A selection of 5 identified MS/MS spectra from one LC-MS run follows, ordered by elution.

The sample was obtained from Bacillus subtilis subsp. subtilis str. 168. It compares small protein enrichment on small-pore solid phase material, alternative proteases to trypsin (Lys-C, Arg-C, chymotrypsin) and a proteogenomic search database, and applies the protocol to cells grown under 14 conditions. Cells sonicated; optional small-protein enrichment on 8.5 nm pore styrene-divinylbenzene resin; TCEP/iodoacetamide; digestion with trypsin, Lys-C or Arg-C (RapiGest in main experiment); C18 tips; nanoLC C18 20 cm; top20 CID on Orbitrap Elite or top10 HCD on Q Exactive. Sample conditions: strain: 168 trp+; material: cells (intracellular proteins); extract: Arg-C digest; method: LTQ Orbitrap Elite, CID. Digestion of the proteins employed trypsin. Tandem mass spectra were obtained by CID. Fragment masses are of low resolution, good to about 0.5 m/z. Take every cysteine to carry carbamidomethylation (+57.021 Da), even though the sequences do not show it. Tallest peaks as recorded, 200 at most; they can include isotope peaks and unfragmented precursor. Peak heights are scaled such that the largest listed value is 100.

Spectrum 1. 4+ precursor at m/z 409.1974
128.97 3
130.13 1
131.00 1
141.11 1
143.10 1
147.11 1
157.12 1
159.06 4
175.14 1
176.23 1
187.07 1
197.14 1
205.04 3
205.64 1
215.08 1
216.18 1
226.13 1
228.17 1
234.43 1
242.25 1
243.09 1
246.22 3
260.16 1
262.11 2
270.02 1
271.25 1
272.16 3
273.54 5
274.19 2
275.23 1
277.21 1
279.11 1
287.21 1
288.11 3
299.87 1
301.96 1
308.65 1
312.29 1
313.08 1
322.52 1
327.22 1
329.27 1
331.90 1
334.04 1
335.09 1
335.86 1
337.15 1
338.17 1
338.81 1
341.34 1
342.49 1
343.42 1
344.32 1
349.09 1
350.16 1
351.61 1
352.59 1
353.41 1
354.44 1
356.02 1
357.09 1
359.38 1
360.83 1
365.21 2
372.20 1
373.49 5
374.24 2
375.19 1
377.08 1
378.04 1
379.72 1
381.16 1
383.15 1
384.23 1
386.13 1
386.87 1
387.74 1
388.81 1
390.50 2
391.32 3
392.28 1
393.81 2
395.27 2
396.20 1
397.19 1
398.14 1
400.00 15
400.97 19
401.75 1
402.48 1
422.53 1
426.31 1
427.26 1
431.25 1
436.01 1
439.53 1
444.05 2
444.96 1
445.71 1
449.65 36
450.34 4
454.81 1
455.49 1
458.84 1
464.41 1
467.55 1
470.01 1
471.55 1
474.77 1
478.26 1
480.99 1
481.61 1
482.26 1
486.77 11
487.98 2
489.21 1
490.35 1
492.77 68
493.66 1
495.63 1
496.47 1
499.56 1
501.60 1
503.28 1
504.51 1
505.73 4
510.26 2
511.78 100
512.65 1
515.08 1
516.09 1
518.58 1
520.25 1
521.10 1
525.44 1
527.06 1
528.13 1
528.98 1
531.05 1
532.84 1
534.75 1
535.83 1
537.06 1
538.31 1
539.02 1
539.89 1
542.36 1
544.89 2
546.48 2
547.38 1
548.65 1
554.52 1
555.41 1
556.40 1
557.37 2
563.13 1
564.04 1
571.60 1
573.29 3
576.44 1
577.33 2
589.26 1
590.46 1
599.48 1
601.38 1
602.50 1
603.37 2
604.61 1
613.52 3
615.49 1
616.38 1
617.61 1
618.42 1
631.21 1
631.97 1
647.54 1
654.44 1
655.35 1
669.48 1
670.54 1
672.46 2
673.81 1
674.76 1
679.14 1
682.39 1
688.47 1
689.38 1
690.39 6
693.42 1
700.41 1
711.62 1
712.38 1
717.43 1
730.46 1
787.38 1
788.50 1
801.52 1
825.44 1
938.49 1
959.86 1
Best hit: TGEISREDAEHHPR
Conf.: very strong
Protein: Protein phosphatase PrpC (prpC, O34779)
Residues: 148-161
Measured neutral mass: 1632.760 Da
Ions assigned:
mz,ion
511.78,y13+++
492.77,y12+++
449.65,y11+++
400.97,b4+
486.77,y8-H2O++ or y12-H2O+++
273.54,y4++
159.06,b2+
288.11,b3+
272.16,y2+
205.04,y3++
391.32,y3-H2O+
613.52,b11++
392.28,y3-H2O+ 13C

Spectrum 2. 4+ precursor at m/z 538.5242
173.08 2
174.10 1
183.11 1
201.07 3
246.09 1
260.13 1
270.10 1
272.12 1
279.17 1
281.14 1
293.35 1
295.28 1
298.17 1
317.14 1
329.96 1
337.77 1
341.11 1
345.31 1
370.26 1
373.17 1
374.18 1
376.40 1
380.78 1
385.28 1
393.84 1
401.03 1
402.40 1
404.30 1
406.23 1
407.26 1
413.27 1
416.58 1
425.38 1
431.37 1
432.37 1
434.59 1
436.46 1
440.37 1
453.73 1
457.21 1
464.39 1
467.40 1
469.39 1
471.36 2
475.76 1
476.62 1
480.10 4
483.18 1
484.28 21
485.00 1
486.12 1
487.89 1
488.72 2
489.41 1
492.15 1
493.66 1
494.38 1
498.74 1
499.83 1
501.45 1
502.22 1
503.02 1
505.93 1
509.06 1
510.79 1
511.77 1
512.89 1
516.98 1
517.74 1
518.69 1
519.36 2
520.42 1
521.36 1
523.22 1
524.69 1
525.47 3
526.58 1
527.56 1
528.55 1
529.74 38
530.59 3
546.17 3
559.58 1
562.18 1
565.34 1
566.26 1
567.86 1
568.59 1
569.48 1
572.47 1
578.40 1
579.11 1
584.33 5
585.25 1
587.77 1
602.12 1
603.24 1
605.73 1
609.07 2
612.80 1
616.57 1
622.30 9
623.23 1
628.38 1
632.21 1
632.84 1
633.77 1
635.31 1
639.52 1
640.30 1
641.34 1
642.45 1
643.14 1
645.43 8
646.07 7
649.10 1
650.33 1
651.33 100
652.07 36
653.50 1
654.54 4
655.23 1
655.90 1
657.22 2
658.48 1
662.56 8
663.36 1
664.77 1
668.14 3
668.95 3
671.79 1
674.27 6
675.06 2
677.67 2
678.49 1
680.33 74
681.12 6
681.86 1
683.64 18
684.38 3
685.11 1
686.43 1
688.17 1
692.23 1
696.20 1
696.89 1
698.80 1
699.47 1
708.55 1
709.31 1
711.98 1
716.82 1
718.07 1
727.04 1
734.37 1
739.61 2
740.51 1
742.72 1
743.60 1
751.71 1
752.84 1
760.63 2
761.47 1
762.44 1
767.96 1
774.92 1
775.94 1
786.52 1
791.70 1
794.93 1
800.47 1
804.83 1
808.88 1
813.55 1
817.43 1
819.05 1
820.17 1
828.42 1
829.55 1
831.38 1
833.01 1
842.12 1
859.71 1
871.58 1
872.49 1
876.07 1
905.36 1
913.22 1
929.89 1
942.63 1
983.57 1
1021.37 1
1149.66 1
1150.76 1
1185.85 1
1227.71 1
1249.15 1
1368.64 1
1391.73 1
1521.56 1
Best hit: LSSNNSASQKNMEKLSSGLR
Conf.: very strong
Protein: Flagellin (hag, P02968)
Residues: 16-35
Measured neutral mass: 2150.068 Da
Ions assigned:
mz,ion
651.33,y18+++
680.33,y19+++
622.30,y17+++ or b18+++
645.43,y18-H2O+++ or y18-NH3+++
674.27,b7+
584.33,y16+++
546.17,y15+++
201.07,b2+
519.36,y5+
520.42,y5+ 13C

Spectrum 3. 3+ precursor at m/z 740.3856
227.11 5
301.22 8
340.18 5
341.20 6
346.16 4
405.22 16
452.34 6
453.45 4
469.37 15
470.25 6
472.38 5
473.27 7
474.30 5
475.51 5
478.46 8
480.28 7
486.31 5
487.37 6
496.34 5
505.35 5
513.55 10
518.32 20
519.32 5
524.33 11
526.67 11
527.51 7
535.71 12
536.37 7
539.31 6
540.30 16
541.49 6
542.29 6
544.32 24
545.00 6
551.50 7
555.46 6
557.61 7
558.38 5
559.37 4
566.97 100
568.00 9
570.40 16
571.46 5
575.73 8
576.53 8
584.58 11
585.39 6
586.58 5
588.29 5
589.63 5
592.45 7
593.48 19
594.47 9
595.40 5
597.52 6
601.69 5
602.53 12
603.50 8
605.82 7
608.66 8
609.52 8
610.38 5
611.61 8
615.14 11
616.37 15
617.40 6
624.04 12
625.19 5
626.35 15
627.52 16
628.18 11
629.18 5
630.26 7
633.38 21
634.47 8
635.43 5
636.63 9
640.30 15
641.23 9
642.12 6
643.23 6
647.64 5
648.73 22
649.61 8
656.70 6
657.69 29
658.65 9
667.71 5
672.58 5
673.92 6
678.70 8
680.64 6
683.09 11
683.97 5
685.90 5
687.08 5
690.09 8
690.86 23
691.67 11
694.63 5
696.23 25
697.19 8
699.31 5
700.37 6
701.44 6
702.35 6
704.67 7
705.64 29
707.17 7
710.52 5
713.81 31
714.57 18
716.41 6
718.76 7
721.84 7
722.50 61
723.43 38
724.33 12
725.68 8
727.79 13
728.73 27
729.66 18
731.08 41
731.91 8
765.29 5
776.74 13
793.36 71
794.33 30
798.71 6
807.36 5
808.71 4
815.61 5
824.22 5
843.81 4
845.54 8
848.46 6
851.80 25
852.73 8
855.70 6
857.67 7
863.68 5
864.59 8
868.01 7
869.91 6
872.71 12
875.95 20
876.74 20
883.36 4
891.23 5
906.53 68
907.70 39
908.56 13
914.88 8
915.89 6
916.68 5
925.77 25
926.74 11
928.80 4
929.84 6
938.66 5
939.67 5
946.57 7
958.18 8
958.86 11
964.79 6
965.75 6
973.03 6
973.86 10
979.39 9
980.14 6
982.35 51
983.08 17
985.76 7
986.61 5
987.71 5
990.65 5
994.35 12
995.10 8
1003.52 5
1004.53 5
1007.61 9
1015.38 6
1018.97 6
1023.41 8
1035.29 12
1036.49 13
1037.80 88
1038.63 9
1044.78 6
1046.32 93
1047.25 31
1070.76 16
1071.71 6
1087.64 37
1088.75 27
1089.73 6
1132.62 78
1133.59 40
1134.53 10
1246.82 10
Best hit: KQLVKQFTNPELCDITER
Conf.: very strong
Protein: Methylthioribose kinase (mtnK, O31663)
Residues: 162-179
Measured neutral mass: 2218.135 Da
Ions assigned:
mz,ion
566.97,y9++
1046.32,y17++
1132.62,y9+
793.36,y6+
906.53,y7+
982.35,y16++
1133.59,y9+ 13C
907.70,y7+ 13C
1087.64,b9+
713.81,b12++
794.33,y6+ 13C
657.69,b11++
1088.75,b9+ 13C
851.80,b14++
925.77,y15++
544.32,b9++
633.38,y5+
875.95,y14++
518.32,y4+
405.22,y3+
616.37,y5-NH3+
469.37,b4+
624.04,y10++
872.71,b7+
958.86,b16++
634.47,y5+ 13C
725.68,b6+
597.52,b5+
617.40,y5-NH3+ 13C
470.25,b4+ 13C
519.32,y4+ 13C

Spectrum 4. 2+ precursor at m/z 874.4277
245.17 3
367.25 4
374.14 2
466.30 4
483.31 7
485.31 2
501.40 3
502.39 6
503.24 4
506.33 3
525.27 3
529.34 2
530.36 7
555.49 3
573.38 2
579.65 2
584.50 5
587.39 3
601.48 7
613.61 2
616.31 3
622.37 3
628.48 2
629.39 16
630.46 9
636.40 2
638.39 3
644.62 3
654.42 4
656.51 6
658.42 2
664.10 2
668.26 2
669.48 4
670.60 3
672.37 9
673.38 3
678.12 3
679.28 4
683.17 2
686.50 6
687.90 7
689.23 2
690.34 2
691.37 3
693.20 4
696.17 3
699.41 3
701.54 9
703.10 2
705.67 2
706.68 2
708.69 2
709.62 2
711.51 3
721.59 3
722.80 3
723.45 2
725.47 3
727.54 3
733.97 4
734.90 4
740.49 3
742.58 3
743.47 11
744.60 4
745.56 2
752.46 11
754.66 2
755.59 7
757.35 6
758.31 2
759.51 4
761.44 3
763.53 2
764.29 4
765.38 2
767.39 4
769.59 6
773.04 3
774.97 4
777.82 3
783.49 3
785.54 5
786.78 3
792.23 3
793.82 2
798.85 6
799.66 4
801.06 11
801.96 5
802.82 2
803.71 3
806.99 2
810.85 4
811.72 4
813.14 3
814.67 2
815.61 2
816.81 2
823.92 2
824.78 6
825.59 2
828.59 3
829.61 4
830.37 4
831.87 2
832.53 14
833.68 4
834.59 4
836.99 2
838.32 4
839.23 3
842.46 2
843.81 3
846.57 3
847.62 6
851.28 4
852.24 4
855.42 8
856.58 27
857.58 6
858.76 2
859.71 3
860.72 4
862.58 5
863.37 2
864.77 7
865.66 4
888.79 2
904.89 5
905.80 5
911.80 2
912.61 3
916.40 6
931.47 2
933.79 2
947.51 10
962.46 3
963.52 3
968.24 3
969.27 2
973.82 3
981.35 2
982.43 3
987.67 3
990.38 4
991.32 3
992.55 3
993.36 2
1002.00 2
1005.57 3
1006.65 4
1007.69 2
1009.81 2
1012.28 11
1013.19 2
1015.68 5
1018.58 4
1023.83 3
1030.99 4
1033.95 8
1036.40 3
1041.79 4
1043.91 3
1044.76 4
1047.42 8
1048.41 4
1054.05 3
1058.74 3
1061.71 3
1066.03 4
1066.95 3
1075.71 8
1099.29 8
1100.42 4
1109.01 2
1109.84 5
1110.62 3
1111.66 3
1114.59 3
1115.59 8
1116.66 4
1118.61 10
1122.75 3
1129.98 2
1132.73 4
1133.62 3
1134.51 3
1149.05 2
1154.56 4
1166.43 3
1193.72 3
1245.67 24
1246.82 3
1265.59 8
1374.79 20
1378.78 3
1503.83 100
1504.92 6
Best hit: KIQIFAMDQGIEEPE
Conf.: very strong
Protein: Swarming motility protein SwrD (swrD, C0H412)
Residues: 57-71
Measured neutral mass: 1746.841 Da
Ions assigned:
mz,ion
1503.83,b13+
1245.67,b11+
1374.79,b12+
832.53,b7+
743.47,b13-H2O++
801.06,b14++
752.46,b13++
947.51,b8+
1118.61,y10+
630.46,b5+
701.54,b6+
1075.71,b9+
1265.59,y11+
1115.59,b10-NH3+
483.31,b4+
916.40,y8+
1504.92,b13+ 13C
1116.66,b10-NH3+ 13C
833.68,b7+ 13C
1132.73,b10+
1246.82,b11+ 13C
245.17,y2+
1114.59,b10-H2O+
616.31,y5+
374.14,y3+

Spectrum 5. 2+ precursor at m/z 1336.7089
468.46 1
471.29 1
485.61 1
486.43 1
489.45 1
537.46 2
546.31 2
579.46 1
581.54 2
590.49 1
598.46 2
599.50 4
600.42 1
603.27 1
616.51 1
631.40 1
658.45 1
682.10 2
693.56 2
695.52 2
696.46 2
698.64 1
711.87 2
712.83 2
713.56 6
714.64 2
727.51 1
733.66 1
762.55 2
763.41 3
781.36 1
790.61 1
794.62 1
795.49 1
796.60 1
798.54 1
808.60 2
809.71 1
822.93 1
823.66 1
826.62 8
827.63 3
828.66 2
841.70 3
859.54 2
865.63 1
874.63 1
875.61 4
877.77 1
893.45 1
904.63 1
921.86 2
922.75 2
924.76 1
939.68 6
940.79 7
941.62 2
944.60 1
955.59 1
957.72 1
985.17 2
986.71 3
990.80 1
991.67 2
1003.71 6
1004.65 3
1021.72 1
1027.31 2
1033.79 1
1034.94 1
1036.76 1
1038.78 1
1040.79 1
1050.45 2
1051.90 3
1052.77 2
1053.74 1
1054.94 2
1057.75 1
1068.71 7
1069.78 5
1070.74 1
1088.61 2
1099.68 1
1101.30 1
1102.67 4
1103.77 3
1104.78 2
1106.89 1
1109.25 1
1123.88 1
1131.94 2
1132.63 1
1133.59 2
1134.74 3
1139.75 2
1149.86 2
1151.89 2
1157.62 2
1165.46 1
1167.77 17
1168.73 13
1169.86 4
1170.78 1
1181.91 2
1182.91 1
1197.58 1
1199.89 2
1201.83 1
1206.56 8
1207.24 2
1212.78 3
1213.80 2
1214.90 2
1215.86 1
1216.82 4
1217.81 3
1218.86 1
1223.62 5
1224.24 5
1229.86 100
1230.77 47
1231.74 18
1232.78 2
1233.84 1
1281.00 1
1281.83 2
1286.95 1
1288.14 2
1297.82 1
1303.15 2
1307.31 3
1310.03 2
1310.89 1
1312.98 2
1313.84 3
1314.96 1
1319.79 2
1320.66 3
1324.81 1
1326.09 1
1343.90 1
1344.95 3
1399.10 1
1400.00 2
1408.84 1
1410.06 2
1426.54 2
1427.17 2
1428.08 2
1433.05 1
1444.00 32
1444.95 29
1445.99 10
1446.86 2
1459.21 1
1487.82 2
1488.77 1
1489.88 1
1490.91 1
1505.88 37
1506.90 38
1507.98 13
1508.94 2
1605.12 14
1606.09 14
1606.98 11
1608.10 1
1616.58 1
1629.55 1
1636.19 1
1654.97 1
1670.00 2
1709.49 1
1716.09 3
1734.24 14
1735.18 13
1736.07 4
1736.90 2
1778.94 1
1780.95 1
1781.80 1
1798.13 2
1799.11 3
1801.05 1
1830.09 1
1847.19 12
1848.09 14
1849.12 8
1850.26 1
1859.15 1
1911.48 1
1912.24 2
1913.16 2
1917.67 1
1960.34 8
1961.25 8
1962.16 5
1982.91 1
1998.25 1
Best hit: VQKELDILEVYLPEQLSEEELR
Conf.: very strong
Protein: Uncharacterized protein YqeY (yqeY, P54464)
Residues: 80-101
Measured neutral mass: 2671.403 Da
Ions assigned:
mz,ion
1229.86,y10+
1230.77,y10+ 13C
1506.90,y12+ 13C
1505.88,y12+
1444.00,b12+
1444.95,b12+ 13C
1167.77,b10+
1605.12,y13+
1606.09,y13+ 13C
1734.24,y14+
1848.09,y15+ 13C
1168.73,b10+ 13C
1735.18,y14+ 13C
1847.19,y15+
1961.25,y16+ 13C
826.62,b7+
1960.34,y16+
1068.71,b9+
713.56,b6+
939.68,b8+
1003.71,y8+
1069.78,b9+ 13C
875.61,y7+
986.71,y8-NH3+
1716.09,y14-H2O+
1313.84,b11-NH3+
827.63,b7+ 13C
1051.90,b9-NH3+
1212.78,y10-NH3+
1004.65,y8+ 13C
598.46,b5+
1149.86,b10-H2O+
1670.00,b14+
762.55,y6+
1312.98,b11-H2O+
696.46,b6-NH3+
714.64,b6+ 13C
1052.77,b9-NH3+ 13C
1213.80,y10-NH3+ 13C
1314.96,b11-NH3+ 13C